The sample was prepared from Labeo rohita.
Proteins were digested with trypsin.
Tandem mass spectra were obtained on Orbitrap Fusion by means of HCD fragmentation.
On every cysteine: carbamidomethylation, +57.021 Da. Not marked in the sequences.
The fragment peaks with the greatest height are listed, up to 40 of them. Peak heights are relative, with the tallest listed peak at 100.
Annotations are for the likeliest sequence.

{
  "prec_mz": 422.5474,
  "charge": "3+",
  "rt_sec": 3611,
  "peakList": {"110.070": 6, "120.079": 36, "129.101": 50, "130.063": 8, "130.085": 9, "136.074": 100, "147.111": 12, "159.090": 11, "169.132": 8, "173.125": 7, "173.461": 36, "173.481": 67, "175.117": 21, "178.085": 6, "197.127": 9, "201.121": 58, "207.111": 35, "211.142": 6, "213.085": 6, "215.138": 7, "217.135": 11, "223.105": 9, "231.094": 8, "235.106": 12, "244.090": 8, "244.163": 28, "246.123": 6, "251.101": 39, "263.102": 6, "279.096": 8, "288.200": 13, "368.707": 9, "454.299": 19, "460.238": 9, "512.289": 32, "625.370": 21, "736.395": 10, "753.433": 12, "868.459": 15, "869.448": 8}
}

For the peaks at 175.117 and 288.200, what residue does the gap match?
The distance between the peaks is 113.083, which fits the residue mass of leucine or isoleucine (L/I), 113.084.

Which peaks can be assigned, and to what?
136.074  imm Y
201.121  int. LS
251.101  b2
120.079  imm F
207.111  int. SF-CO
512.289  y4
175.117  y1
625.370  y5
868.459  y7
288.200  y2
753.433  y6
235.106  int. SF
223.105  a2
368.707  y6-NH3 2+
244.090  int. DQ
110.070  imm H
263.102  int. FD

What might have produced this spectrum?
YSFDQLSHLR - 99%

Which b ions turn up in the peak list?
b2.